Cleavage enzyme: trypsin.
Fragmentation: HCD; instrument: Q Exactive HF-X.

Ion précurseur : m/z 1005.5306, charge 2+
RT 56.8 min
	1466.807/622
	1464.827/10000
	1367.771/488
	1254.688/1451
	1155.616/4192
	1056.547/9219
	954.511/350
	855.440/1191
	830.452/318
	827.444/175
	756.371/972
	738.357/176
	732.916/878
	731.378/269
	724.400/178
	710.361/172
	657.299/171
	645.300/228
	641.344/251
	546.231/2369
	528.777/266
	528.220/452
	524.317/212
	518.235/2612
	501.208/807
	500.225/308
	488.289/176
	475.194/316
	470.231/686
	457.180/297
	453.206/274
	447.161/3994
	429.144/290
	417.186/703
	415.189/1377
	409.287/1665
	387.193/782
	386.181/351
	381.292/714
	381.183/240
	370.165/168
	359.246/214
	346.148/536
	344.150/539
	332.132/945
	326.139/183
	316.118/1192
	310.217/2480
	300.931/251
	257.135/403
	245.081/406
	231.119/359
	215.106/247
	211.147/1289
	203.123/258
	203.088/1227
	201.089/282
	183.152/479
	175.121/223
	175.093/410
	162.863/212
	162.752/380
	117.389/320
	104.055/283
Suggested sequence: MAEDVPLVVPEVNEEALR
Certainty: 99%
Molecular formula: C87H144N22O30S
Monoisotopic mass: 2009.0139 Da
Intensity explained: 84%
Backbone bonds with an ion: 13 of 17
Source protein: Aspartate-semialdehyde dehydrogenase (asd, A0A1D2LWF2)
Protein positions: 102-119
Taxon: Brochothrix thermosphacta
Fragment ions:
104.055 → imm M
175.093 → a(2)
175.121 → y(1)
183.152 → int. PL-CO
201.089 → int. AE
203.088 → b(2)
211.147 → int. PL
215.106 → int. DV
245.081 → int. ED
310.217 → int. VPL
316.118 → int. AED
326.139 → int. EDV-H2O
332.132 → b(3)
344.150 → int. EDV
359.246 → y(3)
409.287 → int. VPLV
415.189 → int. AEDV
447.161 → b(4)
488.289 → y(4)
518.235 → a(5)
528.220 → b(5)-H2O
528.777 → y(9)++
546.231 → b(5)
724.400 → y(13)-NH3++
731.378 → y(6)
732.916 → y(13)++
738.357 → b(7)-H2O
756.371 → b(7)
827.444 → a(8)
830.452 → y(7)
855.440 → b(8)
954.511 → b(9)
1056.547 → y(9)
1155.616 → y(10)
1254.688 → y(11)
1367.771 → y(12)
1464.827 → y(13)